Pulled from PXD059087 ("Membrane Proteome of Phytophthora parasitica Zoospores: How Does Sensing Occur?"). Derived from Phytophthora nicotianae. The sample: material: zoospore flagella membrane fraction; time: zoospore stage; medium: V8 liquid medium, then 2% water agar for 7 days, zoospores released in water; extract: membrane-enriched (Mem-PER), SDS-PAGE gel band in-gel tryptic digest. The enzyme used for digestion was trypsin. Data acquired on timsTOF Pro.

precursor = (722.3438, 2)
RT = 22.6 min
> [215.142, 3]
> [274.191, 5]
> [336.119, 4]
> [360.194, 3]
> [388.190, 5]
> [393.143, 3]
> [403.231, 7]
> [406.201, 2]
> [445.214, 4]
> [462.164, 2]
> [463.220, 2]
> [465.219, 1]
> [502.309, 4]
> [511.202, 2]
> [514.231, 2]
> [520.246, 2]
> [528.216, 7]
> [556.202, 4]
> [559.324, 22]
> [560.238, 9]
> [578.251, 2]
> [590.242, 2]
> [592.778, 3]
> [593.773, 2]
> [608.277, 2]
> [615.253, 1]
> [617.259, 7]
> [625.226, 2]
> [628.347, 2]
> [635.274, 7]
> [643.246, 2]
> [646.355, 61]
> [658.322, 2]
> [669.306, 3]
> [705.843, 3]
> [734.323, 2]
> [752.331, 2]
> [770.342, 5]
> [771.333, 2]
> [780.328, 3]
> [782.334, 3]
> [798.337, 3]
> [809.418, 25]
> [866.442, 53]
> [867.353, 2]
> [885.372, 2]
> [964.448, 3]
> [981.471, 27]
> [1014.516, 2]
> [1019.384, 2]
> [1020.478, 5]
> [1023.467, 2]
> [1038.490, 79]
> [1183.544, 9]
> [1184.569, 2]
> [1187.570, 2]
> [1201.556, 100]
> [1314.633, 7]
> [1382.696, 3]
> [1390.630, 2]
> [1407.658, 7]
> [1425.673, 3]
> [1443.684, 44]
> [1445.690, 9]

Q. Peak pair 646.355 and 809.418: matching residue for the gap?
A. They sit 163.063 apart, and that matches tyrosine (Y) (residue mass 163.063).

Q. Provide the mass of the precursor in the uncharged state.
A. The expression (m/z − 1.00728) × 2 evaluates to 1442.673 Da.

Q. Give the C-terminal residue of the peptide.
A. Arginine, symbol R.

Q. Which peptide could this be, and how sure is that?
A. ELYGDGYSGVEVR
ID confidence: near certain

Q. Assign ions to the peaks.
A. 215.142 (a2+) | 274.191 (y2+) | 336.119 (int. YGD) | 388.190 (b3-H2O+) | 393.143 (int. YGDG) | 403.231 (y3+) | 406.201 (b3+) | 445.214 (b4-H2O+) | 463.220 (b4+) | 502.309 (y4+) | 559.324 (y5+) | 560.238 (b5-H2O+) | 578.251 (b5+) | 592.778 (y11-NH3++) | 617.259 (b6-H2O+) | 628.347 (y6-H2O+) | 635.274 (b6+) | 646.355 (y6+) | 770.342 (a7+) | 780.328 (b7-H2O+) | 798.337 (b7+) | 809.418 (y7+) | 866.442 (y8+) | 867.353 (b8-H2O+) | 885.372 (b8+) | 964.448 (y9-NH3+) | 981.471 (y9+) | 1020.478 (y10-H2O+) | 1038.490 (y10+) | 1183.544 (y11-H2O+) | 1201.556 (y11+) | 1314.633 (y12+) | 1443.684 (prec+)

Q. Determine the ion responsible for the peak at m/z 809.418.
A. m/z 809.418 represents y7+, namely the last 7 residues (YSGVEVR), charge 1+.

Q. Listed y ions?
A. y2, y3, y4, y5, y6, y7, y8, y9, y10, y11 and y12.

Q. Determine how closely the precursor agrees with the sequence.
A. That is an error of +3.7 ppm, since the calculated m/z is 722.3412.

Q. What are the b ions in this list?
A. b3, b4, b5, b6, b7 and b8.